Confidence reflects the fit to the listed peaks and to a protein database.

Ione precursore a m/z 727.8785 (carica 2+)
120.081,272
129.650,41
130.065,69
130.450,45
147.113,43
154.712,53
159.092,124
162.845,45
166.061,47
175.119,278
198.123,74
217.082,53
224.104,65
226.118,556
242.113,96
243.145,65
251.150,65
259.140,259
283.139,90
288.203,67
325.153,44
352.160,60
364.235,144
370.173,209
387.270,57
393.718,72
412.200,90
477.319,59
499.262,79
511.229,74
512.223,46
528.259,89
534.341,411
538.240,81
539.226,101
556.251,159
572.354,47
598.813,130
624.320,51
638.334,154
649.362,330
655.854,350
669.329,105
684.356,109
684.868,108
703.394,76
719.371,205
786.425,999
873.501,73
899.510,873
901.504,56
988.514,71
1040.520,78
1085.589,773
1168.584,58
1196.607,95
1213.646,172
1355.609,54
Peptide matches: {"SGPQWLHDFVLR": "very strong"}
PTMs: none
Precursor mass error: -2.9 ppm
Explained intensity: 76%
Bonds covered: 10 of 11
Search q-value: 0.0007
Organism: Escherichia coli
Precursor neutral mass: 1453.742 Da
Peptide ends: one end was not made by the enzyme
Interpreted peaks: y1 (175.12), y2 (288.20), y3 (387.27), y4 (534.34), y5 (649.36), y6 (786.43), y6(2+) (393.72), y7 (899.51), y8 (1085.59), y9 (1213.65), y10(2+) (655.85), b3 (242.11), b4 (370.17), b5 (556.25), b6 (669.33), y9-17(2+) (598.81), b3-18 (224.10), b4-18 (352.16), b5-18 (538.24), b5-17 (539.23), a5 (528.26), precursor-17(2+) (719.37), int(PQ-28) (198.12), int(PQ) (226.12), int(LH) (251.15), int(GPQ) (283.14), int(PQW) (412.20), imm F (120.08), imm W (159.09)

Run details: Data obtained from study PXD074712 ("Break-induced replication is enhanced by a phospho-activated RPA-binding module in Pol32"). Species in the dataset: Escherichia coli and Saccharomyces cerevisiae. Conditions of this sample: material: recombinant Trx-Pol32 RBM (aa 248-264) fusion protein expressed in E. coli; treatment: in vitro kinase reaction with TAP-tagged Rim11. Digested with trypsin. Precursors were fragmented using HCD; instrument: Orbitrap Exploris 480.